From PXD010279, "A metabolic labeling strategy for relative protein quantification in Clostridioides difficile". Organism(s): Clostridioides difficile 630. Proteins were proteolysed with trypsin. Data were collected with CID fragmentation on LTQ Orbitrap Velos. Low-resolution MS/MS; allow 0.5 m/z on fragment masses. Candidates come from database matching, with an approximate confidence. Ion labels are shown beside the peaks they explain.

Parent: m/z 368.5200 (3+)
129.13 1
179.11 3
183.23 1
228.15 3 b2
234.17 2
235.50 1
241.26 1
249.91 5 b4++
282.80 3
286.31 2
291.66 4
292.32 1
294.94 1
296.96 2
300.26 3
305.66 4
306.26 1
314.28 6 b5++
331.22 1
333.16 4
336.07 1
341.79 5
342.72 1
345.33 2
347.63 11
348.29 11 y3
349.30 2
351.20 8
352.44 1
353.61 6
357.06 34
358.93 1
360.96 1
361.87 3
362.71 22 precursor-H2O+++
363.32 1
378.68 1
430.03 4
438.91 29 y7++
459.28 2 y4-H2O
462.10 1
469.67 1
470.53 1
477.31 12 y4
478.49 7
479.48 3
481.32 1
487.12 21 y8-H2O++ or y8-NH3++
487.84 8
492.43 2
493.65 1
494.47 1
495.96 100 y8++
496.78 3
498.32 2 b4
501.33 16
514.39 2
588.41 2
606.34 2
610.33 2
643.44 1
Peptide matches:
- LNRNEENSK 0.99
Mods: none
Calculated monoisotopic mass: 1102.5367 Da
Mass error: +1.3 ppm
Explained intensity: 55%
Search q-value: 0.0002
Protein: Tellurite associated resistance protein (CD630_16390, Q186J3)
Residues: 88-96
Measured neutral mass: 1102.538 Da
Residues the ladder does not order: R3-N4, N7-K9